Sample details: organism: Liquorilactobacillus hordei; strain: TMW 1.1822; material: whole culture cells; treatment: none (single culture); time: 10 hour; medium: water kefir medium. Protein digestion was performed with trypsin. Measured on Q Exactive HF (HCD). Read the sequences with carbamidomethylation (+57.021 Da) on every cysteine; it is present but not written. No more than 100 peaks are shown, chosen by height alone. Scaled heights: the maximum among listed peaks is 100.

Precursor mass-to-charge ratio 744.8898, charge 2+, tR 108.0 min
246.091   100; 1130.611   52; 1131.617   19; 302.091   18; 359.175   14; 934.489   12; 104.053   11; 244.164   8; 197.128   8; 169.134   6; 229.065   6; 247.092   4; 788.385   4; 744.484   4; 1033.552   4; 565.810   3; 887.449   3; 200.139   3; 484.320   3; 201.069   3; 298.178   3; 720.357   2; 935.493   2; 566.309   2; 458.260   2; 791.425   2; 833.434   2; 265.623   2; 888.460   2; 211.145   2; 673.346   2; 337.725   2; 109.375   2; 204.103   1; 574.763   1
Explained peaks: 104.053 immonium M | 169.134 internal PV-CO | 197.128 internal PV | 211.145 internal IP | 229.065 b2-NH3 | 244.164 y2 | 246.091 b2 | 247.092 b2 iso1 | 298.178 internal PVT | 359.175 b3 | 458.260 y4 | 565.810 y10++ | 566.309 y10++ iso1 | 720.357 y6 | 833.434 y7 | 934.489 y8 | 935.493 y8 iso1 | 1033.552 y9 | 1130.611 y10 | 1131.617 y10 iso1
Proposed peptide: MNIPVTLFDDVPK - 99%
Chemical formula: C68H109N15O20S
Precursor mass error: -2.9 ppm
Explained intensity: 84%
Source protein: AAA domain-containing protein (BSQ50_12125, A0A3S6QZI7)